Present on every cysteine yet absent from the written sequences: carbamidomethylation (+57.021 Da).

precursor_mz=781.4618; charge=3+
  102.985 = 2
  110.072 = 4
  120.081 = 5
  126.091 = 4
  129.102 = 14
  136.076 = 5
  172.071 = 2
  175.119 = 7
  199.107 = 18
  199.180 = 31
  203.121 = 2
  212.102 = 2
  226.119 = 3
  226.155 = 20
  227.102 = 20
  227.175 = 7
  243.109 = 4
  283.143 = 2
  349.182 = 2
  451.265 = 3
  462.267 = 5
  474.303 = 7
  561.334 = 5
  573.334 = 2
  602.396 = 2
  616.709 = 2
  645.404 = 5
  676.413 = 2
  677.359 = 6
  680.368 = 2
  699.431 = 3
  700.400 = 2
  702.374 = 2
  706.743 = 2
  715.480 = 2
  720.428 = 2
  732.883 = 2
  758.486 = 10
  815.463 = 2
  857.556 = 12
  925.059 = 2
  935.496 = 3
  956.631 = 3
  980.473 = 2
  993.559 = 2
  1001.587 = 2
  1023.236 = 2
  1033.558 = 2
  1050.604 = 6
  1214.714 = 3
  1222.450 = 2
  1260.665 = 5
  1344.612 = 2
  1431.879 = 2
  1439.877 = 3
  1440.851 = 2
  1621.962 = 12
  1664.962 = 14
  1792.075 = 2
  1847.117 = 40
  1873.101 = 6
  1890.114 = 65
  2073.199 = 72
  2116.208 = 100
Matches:
- LLPEPKPQPKEEVVLK[Carbamyl]SVLR - 0.85
Modifications: carbamylation on K16
Elemental formula: C107H184N28O30
Calculated mass: 2341.3733 Da
Bond coverage: 11 of 19
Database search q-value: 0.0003
Species: Mus musculus
Observed mass: 2341.364 Da
Order not shown by the fragments: P3-E4, P5-K6, P7-Q8, P9-K10, S17-L19
Annotated peaks:
| m/z | ion |
|---|---|
| 175.119 | y1+ |
| 474.303 | y4+ |
| 645.404 | y5+ |
| 758.486 | y6+ |
| 857.556 | y7+ |
| 956.631 | y8+ |
| 1214.714 | y10+ |
| 720.428 | y12++ |
| 1664.962 | y14+ |
| 1890.114 | y16+ |
| 2116.208 | y18+ |
| 227.175 | b2+ |
| 1873.101 | y16-NH3+ |
| 199.180 | a2+ |
| 199.107 | int PE-CO |
| 226.119 | int PQ |
| 226.155 | int PK |
| 227.102 | int PE |
| 451.265 | int PKPQ |
| 676.413 | int PKPQPK |
| 677.359 | int PEPKPQ |

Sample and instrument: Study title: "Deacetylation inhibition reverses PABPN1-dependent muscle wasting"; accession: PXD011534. Biological source: Mus musculus. Conditions of this sample: genotype: PABPN1 knockdown (shRNA); extract: acetyl-lysine peptide enrichment. Enzymatic digestion was performed using trypsin. The experiment used Q Exactive as its mass spectrometer.